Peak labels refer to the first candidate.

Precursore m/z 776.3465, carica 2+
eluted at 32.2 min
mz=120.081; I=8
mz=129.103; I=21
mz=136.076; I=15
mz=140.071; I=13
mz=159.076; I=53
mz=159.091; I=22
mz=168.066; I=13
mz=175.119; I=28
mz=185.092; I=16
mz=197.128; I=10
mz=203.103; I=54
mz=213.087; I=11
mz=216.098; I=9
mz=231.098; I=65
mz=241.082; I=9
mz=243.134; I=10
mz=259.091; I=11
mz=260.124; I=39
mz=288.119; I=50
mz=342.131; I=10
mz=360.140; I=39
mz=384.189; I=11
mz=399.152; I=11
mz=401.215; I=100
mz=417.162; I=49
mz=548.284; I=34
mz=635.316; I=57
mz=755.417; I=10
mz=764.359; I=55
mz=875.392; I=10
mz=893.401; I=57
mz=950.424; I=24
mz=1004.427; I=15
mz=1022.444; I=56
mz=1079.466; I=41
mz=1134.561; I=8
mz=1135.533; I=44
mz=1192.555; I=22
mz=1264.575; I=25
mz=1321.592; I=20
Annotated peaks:
175.119	y1
401.215	y3
548.284	y4
635.316	y5
764.359	y6
893.401	y7
1022.444	y8
1135.533	y9
1321.592	y10
231.098	b2
417.162	b3
384.189	y3-NH3
875.392	y7-H2O
1004.427	y8-H2O
213.087	b2-H2O
399.152	b3-H2O
203.103	a2
241.082	EE-H2O internal
243.134	LE internal
259.091	EE internal
120.081	Imm-F
ID: TEE(+57.02)LEEESFPER
Reliability: 40%
Other candidates: (+57.02)-TEELEEESFPER, 40%; other, 20%
The doubt is over which residue is modified.
Precursor neutral mass: 1550.678 Da

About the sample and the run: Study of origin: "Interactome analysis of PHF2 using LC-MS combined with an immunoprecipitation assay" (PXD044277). The sample was prepared from Homo sapiens. Experimental condition: strain: HepG2; material: cells; genotype: overexpression of Flag/SBP-tagged PHF2; extract: anti-Flag affinity pull-down; treatment: bait: Flag/SBP-PHF2. Digestion of the proteins employed trypsin. Instrument and fragmentation method: Q Exactive, HCD.